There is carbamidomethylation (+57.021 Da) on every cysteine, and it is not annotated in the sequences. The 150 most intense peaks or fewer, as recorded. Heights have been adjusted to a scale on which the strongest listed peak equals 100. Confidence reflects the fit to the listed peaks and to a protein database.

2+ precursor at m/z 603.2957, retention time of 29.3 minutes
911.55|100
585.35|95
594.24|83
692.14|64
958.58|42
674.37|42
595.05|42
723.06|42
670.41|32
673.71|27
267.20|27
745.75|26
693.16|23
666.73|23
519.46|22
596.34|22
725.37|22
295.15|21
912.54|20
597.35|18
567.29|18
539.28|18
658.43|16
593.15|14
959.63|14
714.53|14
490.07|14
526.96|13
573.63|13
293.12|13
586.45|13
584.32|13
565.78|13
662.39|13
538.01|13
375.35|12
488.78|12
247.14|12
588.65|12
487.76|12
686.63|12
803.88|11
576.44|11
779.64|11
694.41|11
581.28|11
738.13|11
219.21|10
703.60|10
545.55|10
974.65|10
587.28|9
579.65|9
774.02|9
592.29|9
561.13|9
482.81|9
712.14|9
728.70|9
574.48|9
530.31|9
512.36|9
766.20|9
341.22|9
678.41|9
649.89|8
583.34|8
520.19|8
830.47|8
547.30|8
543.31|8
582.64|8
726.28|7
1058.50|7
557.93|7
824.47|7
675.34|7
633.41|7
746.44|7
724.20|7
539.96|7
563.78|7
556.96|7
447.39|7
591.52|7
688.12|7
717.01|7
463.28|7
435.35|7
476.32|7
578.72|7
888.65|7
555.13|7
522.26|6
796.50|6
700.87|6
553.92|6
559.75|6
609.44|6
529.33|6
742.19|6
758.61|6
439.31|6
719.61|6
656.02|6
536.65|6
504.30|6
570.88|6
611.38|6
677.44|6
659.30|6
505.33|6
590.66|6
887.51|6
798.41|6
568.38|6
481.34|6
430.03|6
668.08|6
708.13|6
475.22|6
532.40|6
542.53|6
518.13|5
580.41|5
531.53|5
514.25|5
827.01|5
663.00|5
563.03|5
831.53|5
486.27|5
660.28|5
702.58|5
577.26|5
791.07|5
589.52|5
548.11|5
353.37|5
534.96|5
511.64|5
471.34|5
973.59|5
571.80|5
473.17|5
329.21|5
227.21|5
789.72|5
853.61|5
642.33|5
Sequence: FFSVNVDYSK
Probability: 99%
Runners-up: none found
Modified residues: none
Elemental formula: C57H80N12O17
Calculated mass: 1204.5764 Da
Precursor mass error: +0.3 ppm
Cleavages seen: 6 of 9
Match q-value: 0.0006
Protein match: Cytochrome c oxidase subunit NDUFA4 (NDUFA4, F6ZIP2)
Location: 65-74
Taxon: Equus caballus
Neutral mass: 1204.577 Da
Order not fixed by the main ion series: D7-K10
Assigned peaks:
mz,ion
911.55,y8
594.24,precursor-18(2+)
267.20,a2
725.37,y6
295.15,b2
912.54,y8 iso1
512.36,y4
726.28,y6 iso1
1058.50,y9
824.47,y7
463.28,b4-18
611.38,y5
677.44,b6-17
481.34,b4

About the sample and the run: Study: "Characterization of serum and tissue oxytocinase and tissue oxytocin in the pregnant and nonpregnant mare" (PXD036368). Taxonomy: Equus caballus. Enzyme used for proteolysis: trypsin. Analysis was carried out on Orbitrap Fusion. Fragment masses are of low resolution, good to about 0.5 m/z.